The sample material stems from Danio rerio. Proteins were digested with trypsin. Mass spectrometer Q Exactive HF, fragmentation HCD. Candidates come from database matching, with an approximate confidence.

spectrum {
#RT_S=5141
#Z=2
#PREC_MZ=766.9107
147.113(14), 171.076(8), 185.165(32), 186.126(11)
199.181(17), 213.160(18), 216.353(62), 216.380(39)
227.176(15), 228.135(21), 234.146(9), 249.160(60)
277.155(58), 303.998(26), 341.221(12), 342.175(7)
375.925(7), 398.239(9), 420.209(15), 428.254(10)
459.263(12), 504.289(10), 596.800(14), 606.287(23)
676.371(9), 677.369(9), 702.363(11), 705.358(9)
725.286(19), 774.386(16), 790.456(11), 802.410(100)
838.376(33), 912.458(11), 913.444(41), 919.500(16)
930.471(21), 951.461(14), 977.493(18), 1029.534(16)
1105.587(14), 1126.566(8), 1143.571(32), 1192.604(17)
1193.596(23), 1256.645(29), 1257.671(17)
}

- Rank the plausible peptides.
  YLLNVQPVWGESK
How sure: confident, 99%

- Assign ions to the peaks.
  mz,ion
147.11,y1+
199.18,int(LL-CO)
227.18,int(LL)
228.14,int(LN)
234.15,y2+
249.16,a2+
277.16,b2+
341.22,int(LLN)
342.18,int(NVQ)
420.21,y4+
504.29,b4+
606.29,y5+
676.37,y12-H2O++
705.36,y6+
802.41,y7+
912.46,y8-H2O+
913.44,y8-NH3+
930.47,y8+
1029.53,y9+
1126.57,y10-NH3+
1143.57,y10+
1256.65,y11+